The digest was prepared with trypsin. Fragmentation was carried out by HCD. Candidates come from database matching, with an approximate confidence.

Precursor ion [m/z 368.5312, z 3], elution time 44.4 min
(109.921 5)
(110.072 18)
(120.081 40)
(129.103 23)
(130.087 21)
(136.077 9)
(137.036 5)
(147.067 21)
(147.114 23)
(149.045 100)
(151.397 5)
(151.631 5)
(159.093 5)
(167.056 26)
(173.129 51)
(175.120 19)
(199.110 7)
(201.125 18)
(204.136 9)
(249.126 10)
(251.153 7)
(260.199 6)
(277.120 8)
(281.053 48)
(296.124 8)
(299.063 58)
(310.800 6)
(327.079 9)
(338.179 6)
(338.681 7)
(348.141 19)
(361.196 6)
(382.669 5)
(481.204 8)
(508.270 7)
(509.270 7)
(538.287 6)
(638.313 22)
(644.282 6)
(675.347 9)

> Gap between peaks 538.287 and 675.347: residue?
Measured gap 137.060 versus residue mass 137.059: a match to histidine (H).

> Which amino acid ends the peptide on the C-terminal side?
Lysine, written K.

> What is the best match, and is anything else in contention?
SLDLHDYIK
Probability: 0.99

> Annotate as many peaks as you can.
  110.072 imm H
  129.103 y1-H2O
  130.087 y1-NH3
  136.077 imm Y
  147.114 y1
  173.129 a2
  201.125 b2
  260.199 y2
  338.179 y5²⁺
  481.204 int(DLHD)
  538.287 y4
  675.347 y5

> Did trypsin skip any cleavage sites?
Missed cleavages: none.